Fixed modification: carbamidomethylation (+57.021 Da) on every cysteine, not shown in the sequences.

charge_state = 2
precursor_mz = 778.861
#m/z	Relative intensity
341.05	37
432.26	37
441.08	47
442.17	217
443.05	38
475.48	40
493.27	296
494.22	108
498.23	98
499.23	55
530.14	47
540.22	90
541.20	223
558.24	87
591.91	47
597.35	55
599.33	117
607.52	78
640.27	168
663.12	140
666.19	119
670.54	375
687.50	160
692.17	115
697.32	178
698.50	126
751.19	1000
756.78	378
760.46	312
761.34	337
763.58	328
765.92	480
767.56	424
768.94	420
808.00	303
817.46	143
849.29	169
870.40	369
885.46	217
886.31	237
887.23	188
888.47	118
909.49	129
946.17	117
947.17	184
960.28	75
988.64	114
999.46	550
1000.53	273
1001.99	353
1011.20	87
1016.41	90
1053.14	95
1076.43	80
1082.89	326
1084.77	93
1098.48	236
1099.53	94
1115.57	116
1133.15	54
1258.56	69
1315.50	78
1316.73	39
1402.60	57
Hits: {"GPSGCVESLEVTCR[+6.0201]": "99%"}
Formula: C55[13C]6H103N19O24S2
Monoisotopic mass: 1555.7066 Da
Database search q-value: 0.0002
Precursor neutral mass: 1555.707 Da
Residues the ladder does not order: G1-P2, S8-E10, C13-R14
Ions assigned:
  341.05 y2
  441.08 b5-H2O
  442.17 y3
  443.05 y3 M+1
  530.14 a6
  540.22 b6-H2O
  541.20 y4
  558.24 b6
  870.40 y7
  999.46 y8
  1000.53 y8 M+1
  1016.41 b10
  1098.48 y9
  1099.53 y9 M+1
  1115.57 b11
  1258.56 y10
  1315.50 y11
  1402.60 y12

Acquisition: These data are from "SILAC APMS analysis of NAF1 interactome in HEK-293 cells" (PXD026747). The sample is from Homo sapiens. The sample: strain: Flp-In T-REx 293; material: cells; time: 3 h induction. Enzyme: trypsin. Acquisition instrument: LTQ Orbitrap Elite. MS2 resolution: low (0.5 m/z tolerance).